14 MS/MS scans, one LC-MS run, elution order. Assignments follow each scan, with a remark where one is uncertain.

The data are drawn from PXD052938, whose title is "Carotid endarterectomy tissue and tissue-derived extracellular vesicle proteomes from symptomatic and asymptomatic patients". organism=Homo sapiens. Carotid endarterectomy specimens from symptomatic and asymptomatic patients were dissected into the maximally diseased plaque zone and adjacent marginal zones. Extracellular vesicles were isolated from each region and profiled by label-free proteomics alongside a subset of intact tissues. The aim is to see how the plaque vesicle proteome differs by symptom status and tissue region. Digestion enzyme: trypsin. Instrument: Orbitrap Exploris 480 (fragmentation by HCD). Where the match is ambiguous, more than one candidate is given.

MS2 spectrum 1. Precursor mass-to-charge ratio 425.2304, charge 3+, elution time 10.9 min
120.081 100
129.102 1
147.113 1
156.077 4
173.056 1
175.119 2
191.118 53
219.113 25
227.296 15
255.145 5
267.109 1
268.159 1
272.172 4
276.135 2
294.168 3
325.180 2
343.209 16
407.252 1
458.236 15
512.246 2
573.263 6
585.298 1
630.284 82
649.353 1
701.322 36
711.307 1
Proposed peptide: RHIQNIDIQH [highly likely]
Intensity explained: 4%
Protein match: Apolipoprotein B-100 (APOB, P04114)
Protein positions: 2271-2280
Observed mass: 1272.669 Da
Annotation: 156.077 = y1; 267.109 = y2-17; 268.159 = b4^2+; 294.168 = b2; 325.180 = b5^2+; 407.252 = b3; 512.246 = y4; 649.353 = b5

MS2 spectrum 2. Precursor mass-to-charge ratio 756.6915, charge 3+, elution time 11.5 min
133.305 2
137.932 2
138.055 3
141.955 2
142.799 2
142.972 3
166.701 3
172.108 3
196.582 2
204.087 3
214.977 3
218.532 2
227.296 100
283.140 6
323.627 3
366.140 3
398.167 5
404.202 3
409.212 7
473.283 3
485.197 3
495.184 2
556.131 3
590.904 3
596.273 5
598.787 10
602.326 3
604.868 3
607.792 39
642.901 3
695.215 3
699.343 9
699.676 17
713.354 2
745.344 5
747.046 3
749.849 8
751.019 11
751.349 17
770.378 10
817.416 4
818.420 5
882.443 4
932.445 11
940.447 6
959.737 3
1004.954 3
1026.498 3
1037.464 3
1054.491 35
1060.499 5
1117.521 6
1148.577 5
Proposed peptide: GDVGIRGDP[+15.9949]GNPGQDSQERGP[+15.9949]K [about even]
Observed mass: 2267.053 Da
Annotation: 283.140 = int PGQ; 398.167 = int PGQD; 409.212 = y7^2+; 473.283 = y4; 485.197 = int PGQDS; 596.273 = b13-17^2+; 598.787 = y11-18^2+; 602.326 = y5; 607.792 = y11^2+; 699.343 = y20^3+; 699.676 = y20^3+ 13C; 713.354 = y6-17; 749.849 = y14^2+; 751.019 = precursor-17^3+; 751.349 = precursor-17^3+ 13C; 770.378 = b8; 817.416 = y7; 932.445 = y8; 940.447 = b10; 1004.954 = b20^2+; 1026.498 = a11; 1037.464 = b11-17; 1054.491 = b11; 1060.499 = y9; 1117.521 = y10

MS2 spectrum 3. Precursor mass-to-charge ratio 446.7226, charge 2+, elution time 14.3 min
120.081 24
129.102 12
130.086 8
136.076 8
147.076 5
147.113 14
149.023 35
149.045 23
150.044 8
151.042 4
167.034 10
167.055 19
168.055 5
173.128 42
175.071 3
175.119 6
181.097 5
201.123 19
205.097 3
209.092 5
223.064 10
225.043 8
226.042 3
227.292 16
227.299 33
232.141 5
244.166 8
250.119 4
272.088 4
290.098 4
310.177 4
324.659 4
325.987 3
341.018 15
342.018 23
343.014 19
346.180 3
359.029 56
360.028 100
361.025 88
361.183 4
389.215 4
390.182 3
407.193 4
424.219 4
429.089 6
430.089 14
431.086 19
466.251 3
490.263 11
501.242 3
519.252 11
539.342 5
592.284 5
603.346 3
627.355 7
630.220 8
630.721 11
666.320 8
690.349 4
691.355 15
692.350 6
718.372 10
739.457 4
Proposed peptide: SSDLTDRV [about even]
Observed mass: 891.431 Da
Annotation: 147.076 = a2; 175.071 = b2; 272.088 = b3-18; 290.098 = b3; 389.215 = y3; 490.263 = y4; 603.346 = y5; 718.372 = y6

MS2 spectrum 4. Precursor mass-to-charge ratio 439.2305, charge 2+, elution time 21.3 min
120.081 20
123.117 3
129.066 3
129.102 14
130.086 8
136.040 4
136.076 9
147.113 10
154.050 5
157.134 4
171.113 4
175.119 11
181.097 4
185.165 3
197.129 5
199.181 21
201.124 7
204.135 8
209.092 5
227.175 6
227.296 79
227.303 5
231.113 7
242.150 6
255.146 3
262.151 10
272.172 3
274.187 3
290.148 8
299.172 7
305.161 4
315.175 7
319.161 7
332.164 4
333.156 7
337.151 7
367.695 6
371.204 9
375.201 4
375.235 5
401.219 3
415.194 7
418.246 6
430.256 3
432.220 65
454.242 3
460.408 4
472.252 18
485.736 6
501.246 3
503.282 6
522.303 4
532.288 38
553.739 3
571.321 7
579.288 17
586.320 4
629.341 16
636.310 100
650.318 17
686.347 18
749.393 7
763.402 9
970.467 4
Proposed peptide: GAIGFP[+15.9949]GSR [more likely than not]
Observed mass: 876.446 Da
Annotation: 120.081 = F immonium; 129.066 = b2; 175.119 = y1; 242.150 = b3; 262.151 = y2; 290.148 = y5^2+; 299.172 = b4; 375.201 = y7^2+; 415.194 = y4-17; 432.220 = y4; 579.288 = y5; 636.310 = y6; 749.393 = y7

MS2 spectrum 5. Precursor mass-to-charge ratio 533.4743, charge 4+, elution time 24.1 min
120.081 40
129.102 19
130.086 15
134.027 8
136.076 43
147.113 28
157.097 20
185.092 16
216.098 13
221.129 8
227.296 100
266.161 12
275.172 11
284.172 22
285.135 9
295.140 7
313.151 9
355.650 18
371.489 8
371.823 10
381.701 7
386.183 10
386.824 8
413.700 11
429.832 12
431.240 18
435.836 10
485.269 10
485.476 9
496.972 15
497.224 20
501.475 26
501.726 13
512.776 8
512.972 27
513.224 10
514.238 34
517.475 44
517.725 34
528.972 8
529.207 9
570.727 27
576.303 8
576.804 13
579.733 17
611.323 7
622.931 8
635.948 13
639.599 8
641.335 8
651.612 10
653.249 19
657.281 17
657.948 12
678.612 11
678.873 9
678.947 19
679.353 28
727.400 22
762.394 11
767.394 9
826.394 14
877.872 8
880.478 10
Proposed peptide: PSQMEHAMETM[+31.9898]M[+15.9949]FTFHK [more likely than not] or PSQMEHAM[+15.9949]ETMM[+31.9898]FTFHK [less likely]
Localization is not certain.
Protein match: Protein S100-A10 (S100A10, P60903)
Protein positions: 2-18
Observed mass: 2129.868 Da
Annotation (first sequence): 120.081 = F immonium; 129.102 = y1-18; 130.086 = y1-17; 147.113 = y1; 157.097 = a2; 185.092 = b2; 266.161 = y2-18; 284.172 = y2; 295.140 = b3-18; 313.151 = b3; 355.650 = b6^2+; 381.701 = y6-64^2+; 386.183 = int TFH; 413.700 = y6^2+; 431.240 = y3; 517.475 = precursor-64^4+; 517.725 = precursor-64^4+ 13C; 528.972 = precursor-18^4+; 653.249 = b11^2+; 678.612 = y16^3+; 678.947 = y16^3+ 13C; 679.353 = y5; 762.394 = y6-64; 826.394 = y6

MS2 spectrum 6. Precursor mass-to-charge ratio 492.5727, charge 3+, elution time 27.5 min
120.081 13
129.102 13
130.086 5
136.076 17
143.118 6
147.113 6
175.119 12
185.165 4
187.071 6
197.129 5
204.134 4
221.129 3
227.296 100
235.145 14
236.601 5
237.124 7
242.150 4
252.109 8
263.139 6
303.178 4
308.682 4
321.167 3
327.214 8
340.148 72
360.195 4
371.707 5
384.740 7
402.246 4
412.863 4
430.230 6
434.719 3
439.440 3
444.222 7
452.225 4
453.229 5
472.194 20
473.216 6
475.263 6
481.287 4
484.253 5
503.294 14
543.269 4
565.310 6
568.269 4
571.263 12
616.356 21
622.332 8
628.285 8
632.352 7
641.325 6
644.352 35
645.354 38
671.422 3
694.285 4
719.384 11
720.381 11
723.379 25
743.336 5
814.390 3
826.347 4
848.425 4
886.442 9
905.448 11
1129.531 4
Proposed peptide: HNYGVGES[-18.0106]FTVQR [more likely than not]
Observed mass: 1474.696 Da
Annotation: 120.081 = F immonium; 136.076 = Y immonium; 175.119 = y1; 236.601 = b4^2+; 252.109 = b2; 303.178 = y2; 360.195 = y6^2+; 402.246 = y3; 444.222 = y8-18^2+; 453.229 = y8^2+; 472.194 = b4; 503.294 = y4; 543.269 = a5; 571.263 = b5; 628.285 = b6; 632.352 = y5-18; 719.384 = y6; 826.347 = b8; 848.425 = y7; 905.448 = y8

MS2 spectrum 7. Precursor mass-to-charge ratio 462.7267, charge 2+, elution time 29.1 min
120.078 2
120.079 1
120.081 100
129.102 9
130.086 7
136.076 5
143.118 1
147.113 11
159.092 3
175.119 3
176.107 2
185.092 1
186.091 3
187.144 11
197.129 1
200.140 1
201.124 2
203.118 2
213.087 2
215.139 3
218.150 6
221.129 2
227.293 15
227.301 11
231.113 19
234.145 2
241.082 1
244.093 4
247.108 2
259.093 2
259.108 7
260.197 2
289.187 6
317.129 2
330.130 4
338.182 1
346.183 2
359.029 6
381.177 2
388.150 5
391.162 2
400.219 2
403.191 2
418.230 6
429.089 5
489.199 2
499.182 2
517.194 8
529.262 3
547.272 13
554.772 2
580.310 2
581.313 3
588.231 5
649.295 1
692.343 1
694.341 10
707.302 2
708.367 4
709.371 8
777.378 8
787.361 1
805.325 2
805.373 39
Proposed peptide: FT[-18.0106]FEEAAK [highly likely]
Intensity explained: 54%
Protein match: Versican core protein (VCAN, P13611)
Protein positions: 261-268
Observed mass: 923.439 Da
Annotation: 120.081 = F immonium; 129.102 = y1-18; 130.086 = y1-17; 147.113 = y1; 200.140 = y2-18; 201.124 = y2-17; 203.118 = a2; 218.150 = y2; 231.113 = b2; 241.082 = int EE-18; 259.093 = int EE; 289.187 = y3; 330.130 = int EEA; 400.219 = y4-18; 418.230 = y4; 489.199 = int T[-18.0106]FEE; 529.262 = y5-18; 547.272 = y5; 694.341 = y6; 707.302 = b6; 777.378 = y7

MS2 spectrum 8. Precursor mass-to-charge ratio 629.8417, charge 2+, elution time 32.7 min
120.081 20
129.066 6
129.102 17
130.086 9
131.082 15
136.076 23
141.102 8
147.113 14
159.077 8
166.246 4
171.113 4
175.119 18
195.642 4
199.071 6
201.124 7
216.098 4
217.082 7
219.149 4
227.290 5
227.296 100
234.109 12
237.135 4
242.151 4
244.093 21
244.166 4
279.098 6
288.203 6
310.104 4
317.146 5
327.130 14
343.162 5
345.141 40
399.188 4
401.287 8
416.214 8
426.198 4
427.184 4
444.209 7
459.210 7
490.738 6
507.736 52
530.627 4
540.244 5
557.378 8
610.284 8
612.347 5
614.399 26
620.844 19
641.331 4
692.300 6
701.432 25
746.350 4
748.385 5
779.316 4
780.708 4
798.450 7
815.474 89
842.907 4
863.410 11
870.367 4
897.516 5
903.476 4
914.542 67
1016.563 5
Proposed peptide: TN[+0.9840]QVNSGGVLLR [almost certain]
Intensity explained: 47%
Protein match: Complement C1q subcomponent subunit C (C1QC, P02747)
Protein positions: 199-210
Observed mass: 1257.669 Da
Annotation: 175.119 = y1; 199.071 = b2-18; 216.098 = int N[+0.9840]Q-28; 217.082 = b2; 244.093 = int N[+0.9840]Q; 288.203 = y2; 317.146 = a3; 327.130 = b3-18; 343.162 = int N[+0.9840]QV; 345.141 = b3; 401.287 = y3; 416.214 = a4; 426.198 = b4-18; 427.184 = b4-17; 444.209 = b4; 540.244 = b5-18; 557.378 = y5; 614.399 = y6; 701.432 = y7; 798.450 = y8-17; 815.474 = y8; 897.516 = y9-17; 914.542 = y9

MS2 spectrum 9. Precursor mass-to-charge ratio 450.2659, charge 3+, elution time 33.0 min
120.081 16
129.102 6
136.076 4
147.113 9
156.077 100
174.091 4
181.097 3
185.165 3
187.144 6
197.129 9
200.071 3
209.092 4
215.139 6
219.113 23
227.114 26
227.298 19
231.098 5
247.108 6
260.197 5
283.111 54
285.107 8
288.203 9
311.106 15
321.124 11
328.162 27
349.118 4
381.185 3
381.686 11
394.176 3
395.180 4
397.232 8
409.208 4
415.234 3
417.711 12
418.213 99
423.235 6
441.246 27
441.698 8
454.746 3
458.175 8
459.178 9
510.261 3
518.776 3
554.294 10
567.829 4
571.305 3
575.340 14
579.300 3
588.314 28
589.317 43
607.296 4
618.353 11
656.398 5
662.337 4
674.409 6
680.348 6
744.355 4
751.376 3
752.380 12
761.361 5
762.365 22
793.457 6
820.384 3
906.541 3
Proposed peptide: ITEVIHGEPIIK [highly likely]
Intensity explained: 10%
Protein match: Periostin (POSTN, Q15063)
Protein positions: 720-731
Observed mass: 1347.776 Da
Annotation: 129.102 = y1-18; 147.113 = y1; 187.144 = y3^2+; 197.129 = b2-18; 215.139 = b2; 260.197 = y2; 397.232 = y7^2+; 567.829 = y10^2+; 618.353 = y11^2+; 656.398 = y6; 793.457 = y7; 906.541 = y8

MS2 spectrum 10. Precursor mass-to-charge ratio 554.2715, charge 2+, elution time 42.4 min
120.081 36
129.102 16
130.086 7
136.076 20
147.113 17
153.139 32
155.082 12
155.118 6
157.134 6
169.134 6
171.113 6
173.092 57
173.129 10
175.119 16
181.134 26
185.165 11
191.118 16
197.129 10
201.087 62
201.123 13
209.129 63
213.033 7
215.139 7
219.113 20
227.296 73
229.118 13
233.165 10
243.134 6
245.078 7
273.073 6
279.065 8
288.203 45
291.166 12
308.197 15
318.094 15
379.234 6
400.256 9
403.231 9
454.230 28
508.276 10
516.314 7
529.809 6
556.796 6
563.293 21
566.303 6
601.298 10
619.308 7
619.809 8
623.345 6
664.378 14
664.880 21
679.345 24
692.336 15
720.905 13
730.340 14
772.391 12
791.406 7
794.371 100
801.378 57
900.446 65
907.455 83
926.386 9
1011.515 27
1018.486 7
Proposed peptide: AEIDM[+31.9898]LDIR [highly likely]
Intensity explained: 34%
Protein match: Annexin A4 (ANXA4, P09525)
Protein positions: 276-284
Observed mass: 1106.528 Da
Annotation: 173.092 = a2; 175.119 = y1; 201.087 = b2; 288.203 = y2; 403.231 = y3; 454.230 = y7^2+; 516.314 = y4; 679.345 = y5; 794.371 = y6; 907.455 = y7; 1018.486 = y8-18

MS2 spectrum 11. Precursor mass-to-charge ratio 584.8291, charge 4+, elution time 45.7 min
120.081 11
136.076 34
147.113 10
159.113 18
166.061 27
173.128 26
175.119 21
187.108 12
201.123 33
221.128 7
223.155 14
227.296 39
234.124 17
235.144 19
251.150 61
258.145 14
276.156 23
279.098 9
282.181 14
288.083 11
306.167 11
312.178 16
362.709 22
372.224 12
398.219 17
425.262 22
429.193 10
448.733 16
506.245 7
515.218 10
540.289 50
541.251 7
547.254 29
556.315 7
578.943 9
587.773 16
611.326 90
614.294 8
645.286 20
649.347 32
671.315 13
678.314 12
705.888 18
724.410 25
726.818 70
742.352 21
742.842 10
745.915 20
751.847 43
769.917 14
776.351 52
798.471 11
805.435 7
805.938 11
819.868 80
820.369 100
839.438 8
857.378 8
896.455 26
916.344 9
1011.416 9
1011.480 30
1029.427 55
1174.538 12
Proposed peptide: IREVTQRLN[+0.9840]GEIQALELPQK [less likely] or IREVTQ[+0.9840]RLNGEIQALELPQK [less likely]
Localization is not certain.
Observed mass: 2335.287 Da
Annotation (first sequence): 147.113 = y1; 258.145 = y2-17; 372.224 = y3; 556.315 = b9^2+; 649.347 = b11^2+; 705.888 = b12^2+; 769.917 = b13^2+; 798.471 = y7; 805.435 = b14^2+; 805.938 = b14^2+ 13C

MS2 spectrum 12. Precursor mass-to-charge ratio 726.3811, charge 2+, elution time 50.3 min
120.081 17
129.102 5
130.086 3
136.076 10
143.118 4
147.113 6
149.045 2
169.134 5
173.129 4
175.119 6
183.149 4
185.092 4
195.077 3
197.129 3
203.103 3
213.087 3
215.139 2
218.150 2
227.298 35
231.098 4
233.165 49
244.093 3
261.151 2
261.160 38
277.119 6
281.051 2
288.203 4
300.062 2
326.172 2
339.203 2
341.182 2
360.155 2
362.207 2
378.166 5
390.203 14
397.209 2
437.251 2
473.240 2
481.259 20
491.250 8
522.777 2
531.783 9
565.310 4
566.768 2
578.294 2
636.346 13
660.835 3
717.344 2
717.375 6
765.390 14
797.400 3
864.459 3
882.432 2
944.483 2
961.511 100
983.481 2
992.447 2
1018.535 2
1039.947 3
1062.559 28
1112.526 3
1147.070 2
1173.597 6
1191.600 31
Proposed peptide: LFETPVEAQYVR [almost certain]
Intensity explained: 79%
Protein match: Lactadherin (MFGE8, Q08431)
Protein positions: 195-206
Observed mass: 1450.748 Da
Annotation: 120.081 = F immonium; 136.076 = Y immonium; 169.134 = int PV-28; 175.119 = y1; 197.129 = int PV; 203.103 = int ET-28; 213.087 = int ET-18; 231.098 = int ET; 233.165 = a2; 261.160 = b2; 277.119 = int FE; 326.172 = int PVE; 360.155 = int FET-18; 362.207 = a3; 378.166 = int FET; 390.203 = b3; 397.209 = int PVEA; 437.251 = y3; 473.240 = b4-18; 481.259 = y8^2+; 491.250 = b4; 522.777 = y9-18^2+; 531.783 = y9^2+; 565.310 = y4; 636.346 = y5; 660.835 = y11-18^2+; 717.375 = precursor-18^2+; 765.390 = y6; 864.459 = y7; 944.483 = y8-17; 961.511 = y8; 1062.559 = y9; 1173.597 = y10-18; 1191.600 = y10

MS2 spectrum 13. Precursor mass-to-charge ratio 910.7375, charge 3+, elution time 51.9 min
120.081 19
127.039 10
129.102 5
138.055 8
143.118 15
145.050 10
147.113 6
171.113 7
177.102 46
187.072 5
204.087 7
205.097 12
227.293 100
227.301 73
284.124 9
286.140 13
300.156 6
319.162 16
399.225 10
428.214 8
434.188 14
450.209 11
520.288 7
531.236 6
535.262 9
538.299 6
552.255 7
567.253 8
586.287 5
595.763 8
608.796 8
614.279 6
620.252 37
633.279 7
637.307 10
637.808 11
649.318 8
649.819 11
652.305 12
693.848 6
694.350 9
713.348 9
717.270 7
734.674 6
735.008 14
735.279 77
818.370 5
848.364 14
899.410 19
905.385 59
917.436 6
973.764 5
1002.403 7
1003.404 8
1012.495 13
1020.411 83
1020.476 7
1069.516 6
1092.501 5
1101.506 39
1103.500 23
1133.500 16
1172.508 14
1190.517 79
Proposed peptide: KNSSTDQGSDEEGSLQKEQESAMDK as its M+2 isotope [about even]
Observed mass: 2729.191 Da (M+2 peak)
Annotation: 129.102 = y1-18; 147.113 = y1; 633.279 = b6; 818.370 = b8; 905.385 = b9; 1002.403 = b10-18; 1003.404 = b10-17; 1020.411 = b10

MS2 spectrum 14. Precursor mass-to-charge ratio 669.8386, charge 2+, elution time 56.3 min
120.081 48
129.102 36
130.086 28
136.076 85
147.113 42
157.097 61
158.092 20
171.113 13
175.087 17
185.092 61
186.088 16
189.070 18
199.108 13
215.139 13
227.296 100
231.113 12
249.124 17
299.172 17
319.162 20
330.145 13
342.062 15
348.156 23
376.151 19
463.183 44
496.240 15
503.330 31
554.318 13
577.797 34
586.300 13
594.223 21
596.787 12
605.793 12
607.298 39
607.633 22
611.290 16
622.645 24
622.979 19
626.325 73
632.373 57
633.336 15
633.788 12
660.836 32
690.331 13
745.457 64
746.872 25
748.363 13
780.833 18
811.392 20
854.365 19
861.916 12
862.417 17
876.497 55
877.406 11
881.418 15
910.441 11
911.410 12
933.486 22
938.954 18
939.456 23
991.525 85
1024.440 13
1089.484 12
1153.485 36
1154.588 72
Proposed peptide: SPYDMLESIRK [almost certain]
Intensity explained: 53%
Observed mass: 1337.663 Da
Annotation: 129.102 = y1-18; 130.086 = y1-17; 136.076 = Y immonium; 147.113 = y1; 157.097 = a2; 185.092 = b2; 330.145 = b3-18; 348.156 = b3; 376.151 = int PYD; 463.183 = b4; 503.330 = y4; 577.797 = y9^2+; 594.223 = b5; 596.787 = b10^2+; 626.325 = y10^2+; 632.373 = y5; 660.836 = precursor-18^2+; 745.457 = y6; 876.497 = y7; 991.525 = y8; 1154.588 = y9